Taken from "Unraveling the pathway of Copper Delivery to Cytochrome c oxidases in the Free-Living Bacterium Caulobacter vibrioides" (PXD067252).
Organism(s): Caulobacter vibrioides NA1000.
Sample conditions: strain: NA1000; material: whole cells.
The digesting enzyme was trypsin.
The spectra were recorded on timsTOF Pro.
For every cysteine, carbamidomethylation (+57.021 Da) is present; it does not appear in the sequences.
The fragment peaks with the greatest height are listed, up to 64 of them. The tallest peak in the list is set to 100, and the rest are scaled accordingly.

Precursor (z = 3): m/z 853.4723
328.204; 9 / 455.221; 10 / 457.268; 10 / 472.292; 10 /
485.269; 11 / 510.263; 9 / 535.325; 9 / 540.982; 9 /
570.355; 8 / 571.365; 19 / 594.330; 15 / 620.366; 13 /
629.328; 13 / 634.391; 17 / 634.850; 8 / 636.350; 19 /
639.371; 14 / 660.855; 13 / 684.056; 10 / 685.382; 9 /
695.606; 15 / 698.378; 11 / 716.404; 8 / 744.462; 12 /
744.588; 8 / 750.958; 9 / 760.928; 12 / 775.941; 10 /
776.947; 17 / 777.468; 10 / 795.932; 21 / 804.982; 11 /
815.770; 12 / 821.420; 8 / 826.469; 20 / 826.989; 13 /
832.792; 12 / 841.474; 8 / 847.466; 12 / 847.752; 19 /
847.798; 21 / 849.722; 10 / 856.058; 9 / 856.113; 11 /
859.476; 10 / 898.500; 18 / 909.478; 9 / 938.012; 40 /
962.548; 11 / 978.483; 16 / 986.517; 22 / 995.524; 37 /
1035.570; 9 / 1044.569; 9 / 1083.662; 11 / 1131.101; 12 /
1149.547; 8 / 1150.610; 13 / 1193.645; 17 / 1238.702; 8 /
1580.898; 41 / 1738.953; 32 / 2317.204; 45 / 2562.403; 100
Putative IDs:
- IKGASIN[Deamidated]GVKPTAQTIASGQYPLSR - moderate, 80%
Identified fragments:
328.204; 9 unassigned / 455.221; 10 unassigned / 457.268; 10 unassigned / 472.292; 10 y(4) /
485.269; 11 unassigned / 510.263; 9 unassigned / 535.325; 9 unassigned / 540.982; 9 unassigned /
570.355; 8 b(6) / 571.365; 19 unassigned / 594.330; 15 unassigned / 620.366; 13 unassigned /
629.328; 13 unassigned / 634.391; 17 unassigned / 634.850; 8 unassigned / 636.350; 19 unassigned /
639.371; 14 unassigned / 660.855; 13 y(12)^2+ / 684.056; 10 unassigned / 685.382; 9 b(7) /
695.606; 15 unassigned / 698.378; 11 unassigned / 716.404; 8 unassigned / 744.462; 12 unassigned /
744.588; 8 unassigned / 750.958; 9 unassigned / 760.928; 12 unassigned / 775.941; 10 unassigned /
776.947; 17 unassigned / 777.468; 10 unassigned / 795.932; 21 unassigned / 804.982; 11 unassigned /
815.770; 12 y(24)^3+ / 821.420; 8 unassigned / 826.469; 20 b(17)^2+ / 826.989; 13 unassigned /
832.792; 12 unassigned / 841.474; 8 b(9) / 847.466; 12 prec-18^3+ / 847.752; 19 unassigned /
847.798; 21 prec-17^3+ / 849.722; 10 unassigned / 856.058; 9 unassigned / 856.113; 11 unassigned /
859.476; 10 y(16)^2+ / 898.500; 18 b(19)^2+ / 909.478; 9 unassigned / 938.012; 40 unassigned /
962.548; 11 unassigned / 978.483; 16 y(9) / 986.517; 22 y(19)-17^2+ / 995.524; 37 unassigned /
1035.570; 9 unassigned / 1044.569; 9 unassigned / 1083.662; 11 unassigned / 1131.101; 12 unassigned /
1149.547; 8 unassigned / 1150.610; 13 y(23)-17^2+ / 1193.645; 17 unassigned / 1238.702; 8 b(13) /
1580.898; 41 b(16) / 1738.953; 32 b(18) / 2317.204; 45 y(23) / 2562.403; 100 unassigned